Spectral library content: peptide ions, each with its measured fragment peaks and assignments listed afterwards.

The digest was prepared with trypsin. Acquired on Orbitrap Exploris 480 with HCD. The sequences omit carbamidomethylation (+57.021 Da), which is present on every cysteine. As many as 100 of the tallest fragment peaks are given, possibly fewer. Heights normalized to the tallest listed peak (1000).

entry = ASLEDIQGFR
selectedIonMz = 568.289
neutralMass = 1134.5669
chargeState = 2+
- 112.086,"12" <R-NH3 immonium>
- 113.071,"39"
- 120.080,"13" <F immonium>
- 131.081,"157" <a2>
- 141.066,"35" <b2-H2O>
- 155.117,"13"
- 158.092,"25" <y1-NH3>
- 159.076,"157" <b2>
- 173.128,"257" <SL-CO internal>
- 175.119,"107" <y1>
- 183.112,"16" <SL-H2O internal>
- 201.123,"145" <SL internal>
- 215.139,"127" <LE-CO internal>
- 226.154,"15"
- 229.117,"17" <DI internal>
- 242.149,"14" <IQ internal>
- 243.134,"133" <LE internal>
- 245.076,"22" <ED internal>
- 254.150,"250" <b3-H2O>
- 272.160,"36" <b3>
- 305.159,"18" <y2-NH3>
- 312.154,"17" <SLE-H2O internal>
- 322.187,"29" <y2>
- 328.149,"11"
- 330.165,"39" <SLE internal>
- 340.149,"29" <LED-H2O internal>
- 357.176,"18" <DIQ internal>
- 358.160,"131" <LED internal>
- 362.181,"20" <y3-NH3>
- 373.206,"13" <a4>
- 379.208,"285" <y3>
- 379.239,"11"
- 383.191,"13" <b4-H2O>
- 401.202,"28" <b4>
- 427.180,"14"
- 443.248,"14"
- 445.192,"35" <SLED internal>
- 471.245,"18" <LEDI internal>
- 480.208,"12"
- 489.257,"34" <y8^2>
- 490.239,"82" <y4-NH3>
- 498.219,"30" <b5-H2O>
- 507.266,"357" <y4>
- 516.230,"48" <b5>
- 620.350,"416" <y5>
- 718.351,"30" <y6-NH3>
- 735.377,"906" <y6>
- 846.409,"123" <y7-H2O>
- 846.503,"11"
- 864.419,"1000" <y7>
- 874.402,"15"
- 977.503,"288" <y8>
- 977.631,"12"
- 1046.526,"27" <y9-H2O>
- 1064.536,"74" <y9>
- 1074.519,"28"
$$$$
ID confidence: high, 99%

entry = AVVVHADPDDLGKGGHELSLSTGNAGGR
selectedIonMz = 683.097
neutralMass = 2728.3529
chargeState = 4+
- 110.071,"340" <H immonium>
- 120.081,"149"
- 129.102,"281"
- 131.118,"51"
- 136.075,"99"
- 143.118,"421" <a2>
- 147.113,"55"
- 158.092,"45" <y1-NH3>
- 159.076,"43" <TG internal>
- 159.092,"53"
- 171.112,"375" <b2>
- 171.149,"60"
- 173.128,"87" <LS-CO internal>
- 175.118,"160" <y1>
- 178.053,"222"
- 186.087,"89" <NA internal>
- 201.123,"89" <LS internal>
- 203.102,"94"
- 209.103,"110" <HA internal>
- 225.160,"47"
- 237.135,"100" <VH internal>
- 240.097,"45"
- 242.150,"166"
- 262.151,"48"
- 270.181,"340" <b3>
- 289.161,"121" <y3>
- 324.130,"152" <HAD internal>
- 336.203,"58" <VVH internal>
- 360.198,"103" <y4>
- 361.116,"89"
- 369.249,"61" <b4>
- 423.198,"54" <VHAD internal>
- 440.239,"52"
- 474.242,"156" <y5>
- 478.313,"81" <a5>
- 503.732,"46"
- 506.308,"142" <b5>
- 510.240,"79" <b10^2>
- 522.265,"45"
- 523.598,"123" <b16^3>
- 531.262,"505" <y6>
- 557.279,"94"
- 560.275,"49"
- 566.267,"46"
- 566.612,"307" <b17^3>
- 577.344,"113" <b6>
- 594.783,"49"
- 594.971,"81"
- 600.773,"54"
- 603.791,"60"
- 604.301,"124" <b18^3>
- 617.794,"50"
- 619.281,"168"
- 627.313,"291"
- 632.310,"502" <y7>
- 651.236,"60"
- 665.286,"110"
- 665.804,"44"
- 674.340,"61"
- 679.352,"72"
- 680.340,"66"
- 692.371,"266" <b7>
- 694.358,"66"
- 700.350,"44"
- 702.317,"60" <y8-NH3>
- 719.342,"1000" <y8>
- 721.836,"57"
- 748.361,"72"
- 756.351,"54"
- 761.355,"78"
- 765.352,"83"
- 770.893,"92" <y16^2>
- 777.392,"48"
- 784.893,"222" <b16^2>
- 787.707,"140" <y24^3>
- 799.403,"149" <y17^2>
- 812.386,"56"
- 832.425,"309" <y9>
- 834.430,"85"
- 834.759,"206"
- 849.418,"169" <b17^2>
- 855.943,"46" <y18^2>
- 856.439,"58" <y18^2 13C>
- 864.429,"100"
- 874.436,"82"
- 901.446,"52" <y10-H2O>
- 904.450,"53" <b9>
- 905.960,"73" <b18^2>
- 919.457,"504" <y10>
- 940.471,"67" <b19-H2O^2>
- 944.943,"45"
- 949.467,"66" <b19^2>
- 992.486,"50"
- 1019.483,"364" <b10>
- 1019.998,"63"
- 1032.542,"128" <y11>
- 1113.033,"69"
- 1119.536,"49"
- 1123.528,"138"
- 1132.563,"50" <b11>
$$$$
ID confidence: high, 99%

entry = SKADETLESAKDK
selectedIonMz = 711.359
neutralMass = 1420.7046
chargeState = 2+
- 126.174,"11"
- 129.102,"1000" <y1-H2O>
- 130.086,"37" <y1-NH3>
- 134.067,"26"
- 139.087,"13"
- 142.062,"11"
- 147.113,"76" <y1>
- 155.118,"27"
- 171.113,"32"
- 181.098,"12"
- 187.071,"14" <AD internal>
- 198.124,"68" <b2-H2O>
- 199.108,"67" <b2-NH3>
- 200.140,"21" <KA internal>
- 216.135,"307" <b2>
- 216.148,"14"
- 226.119,"11"
- 228.135,"74"
- 244.130,"23" <y2-H2O>
- 252.135,"18"
- 262.140,"175" <y2>
- 269.161,"66" <b3-H2O>
- 270.146,"13" <b3-NH3>
- 287.172,"115" <b3>
- 315.168,"14" <KAD internal>
- 316.114,"13" <ADE internal>
- 327.166,"11"
- 343.161,"24"
- 372.225,"19" <y3-H2O>
- 384.190,"13" <b4-H2O>
- 390.236,"80" <y3>
- 402.198,"112" <b4>
- 416.215,"11" <ESAK internal>
- 417.163,"15" <ADET internal>
- 461.272,"50" <y4>
- 472.204,"11"
- 503.250,"16" <a5>
- 512.235,"17"
- 513.230,"33" <b5-H2O>
- 530.295,"12" <y5-H2O>
- 531.242,"62" <b5>
- 544.222,"13"
- 548.305,"145" <y5>
- 568.280,"15" <y10^2>
- 594.788,"13" <y11-H2O^2>
- 603.798,"67" <y11^2>
- 614.282,"25" <b6-H2O>
- 629.305,"14" <b12-H2O^2>
- 629.787,"15"
- 632.290,"38" <b6>
- 638.306,"94" <b12^2>
- 647.311,"16"
- 658.835,"20" <y12-H2O^2>
- 659.335,"25" <y6-H2O>
- 662.331,"10"
- 667.845,"110" <y12^2>
- 672.835,"13"
- 677.347,"112" <y6>
- 683.855,"20"
- 689.351,"11"
- 693.346,"29"
- 693.835,"14"
- 694.328,"12"
- 701.843,"25"
- 702.355,"174" <p-H2O^2>
- 727.363,"30" <b7-H2O>
- 728.311,"12"
- 745.376,"48" <b7>
- 772.421,"15" <y7-H2O>
- 790.432,"111" <y7>
- 817.349,"10"
- 856.400,"18" <b8-H2O>
- 873.475,"13" <y8-H2O>
- 874.414,"44" <b8>
- 891.479,"193" <y8>
- 943.440,"10" <b9-H2O>
- 945.453,"11"
- 954.510,"11"
- 961.445,"19" <b9>
- 989.444,"24"
- 1002.502,"27"
- 1014.474,"26" <b10-H2O>
- 1020.522,"154" <y9>
- 1032.478,"44" <b10>
- 1042.469,"20"
- 1059.943,"11"
- 1060.483,"63"
- 1078.482,"17"
- 1117.537,"16" <y10-H2O>
- 1135.548,"314" <y10>
- 1160.576,"49" <b11>
- 1164.568,"10"
- 1188.580,"76" <y11-H2O>
- 1206.587,"692" <y11>
- 1257.599,"16" <b12-H2O>
- 1275.604,"48" <b12>
- 1293.620,"21"
$$$$
ID confidence: high, 99%

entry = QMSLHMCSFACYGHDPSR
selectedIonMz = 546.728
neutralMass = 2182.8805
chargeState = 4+
- 110.071,"777" <H immonium>
- 116.016,"67"
- 120.081,"537" <F immonium>
- 129.102,"65"
- 130.086,"29"
- 133.043,"344" <C(cam) immonium>
- 136.076,"318" <Y immonium>
- 147.113,"34"
- 149.074,"41"
- 167.081,"624"
- 173.128,"55"
- 175.119,"141" <y1>
- 184.108,"90"
- 193.108,"34"
- 200.139,"26"
- 207.113,"88" <SF-CO internal>
- 214.101,"47"
- 215.085,"79"
- 218.150,"81"
- 232.075,"70" <AC internal>
- 232.111,"40" <a2>
- 235.107,"44" <SF internal>
- 242.096,"31" <b2-H2O>
- 243.080,"39" <b2-NH3>
- 248.070,"38" <CS internal>
- 251.150,"37" <LH internal>
- 253.093,"48" <HD internal>
- 269.107,"51" <HM internal>
- 276.142,"37"
- 290.139,"144" <b5-H2O^2>
- 292.078,"29" <MC internal>
- 296.106,"58"
- 306.148,"169" <y5^2>
- 310.114,"36" <GHD internal>
- 320.171,"42" <SLH-H2O internal>
- 329.127,"35" <b3-H2O>
- 334.659,"88" <y6^2>
- 338.182,"97" <SLH internal>
- 341.193,"45" <y3-H2O>
- 342.176,"32" <y3-NH3>
- 355.659,"33" <b6-H2O^2>
- 359.203,"1000" <y3>
- 377.127,"33" <CSF-H2O internal>
- 395.139,"36" <CSF internal>
- 414.216,"27"
- 416.190,"100" <y7^2>
- 421.676,"30"
- 424.201,"34"
- 442.211,"105" <b4-H2O>
- 469.222,"38" <MSLH internal>
- 470.184,"27"
- 473.178,"40" <YGHD internal>
- 474.230,"196" <y4>
- 479.190,"52" <b8-H2O^2>
- 487.693,"35" <y8-NH3^2>
- 496.206,"162" <y8^2>
- 531.724,"246" <y9^2>
- 538.726,"44"
- 542.224,"140" <p-H2O^4>
- 542.475,"158" <p-NH3^4>
- 543.719,"29"
- 551.276,"48"
- 552.259,"52"
- 552.725,"46" <b9-H2O^2>
- 575.562,"175" <y14^3>
- 579.271,"97" <b5-H2O>
- 580.255,"170" <b5-NH3>
- 588.242,"54" <b10-H2O^2>
- 605.259,"89" <y10^2>
- 611.289,"171" <y5>
- 622.755,"30"
- 633.208,"57"
- 642.267,"72" <y16^3>
- 648.775,"101" <y11^2>
- 668.311,"402" <y6>
- 704.244,"63"
- 710.340,"38"
- 710.841,"65"
- 711.290,"91" <b6-NH3>
- 720.280,"27" <y12-NH3^2>
- 728.790,"122" <y12^2>
- 734.347,"32"
- 735.348,"41"
- 794.310,"93" <y13^2>
- 831.374,"271" <y7>
- 862.838,"36" <y14^2>
- 863.345,"44" <y14^2 13C>
- 871.325,"51" <b7-NH3>
- 934.388,"31"
- 938.343,"35"
- 940.347,"64"
- 953.454,"45"
- 958.359,"74" <b8-NH3>
- 991.404,"155" <y8>
- 1062.440,"122" <y9>
- 1098.376,"44"
- 1176.468,"28" <b10-NH3>
- 1209.505,"35" <y10>
- 1229.415,"29"
- 1296.542,"37" <y11>
$$$$
ID confidence: high, 99%